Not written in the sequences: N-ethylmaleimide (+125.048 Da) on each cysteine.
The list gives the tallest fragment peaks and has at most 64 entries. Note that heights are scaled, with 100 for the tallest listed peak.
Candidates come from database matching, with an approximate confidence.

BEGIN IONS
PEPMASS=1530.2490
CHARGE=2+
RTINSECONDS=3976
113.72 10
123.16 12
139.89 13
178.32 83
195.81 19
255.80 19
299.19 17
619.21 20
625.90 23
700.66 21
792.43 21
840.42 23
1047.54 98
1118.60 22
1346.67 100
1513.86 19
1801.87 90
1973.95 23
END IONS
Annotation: 792.43 -> y8, 1047.54 -> y11, 1118.60 -> y12, 1346.67 -> y14, 1801.87 -> y19, 1973.95 -> y21, 840.42 -> b9-18
Possible peptides:
1. AANASQTTLDIATPAESAPMAPSASATSAISR [60%]
2. anything else [40%]

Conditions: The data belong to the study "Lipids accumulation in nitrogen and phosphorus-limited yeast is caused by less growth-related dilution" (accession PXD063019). The study covers Yarrowia lipolytica and Rhodotorula toruloides. Experimental condition: strain: IFO0880; material: cells; method: label-free data-dependent acquisition, Orbitrap Fusion Lumos. Protease: trypsin. Fragmentation type: HCD.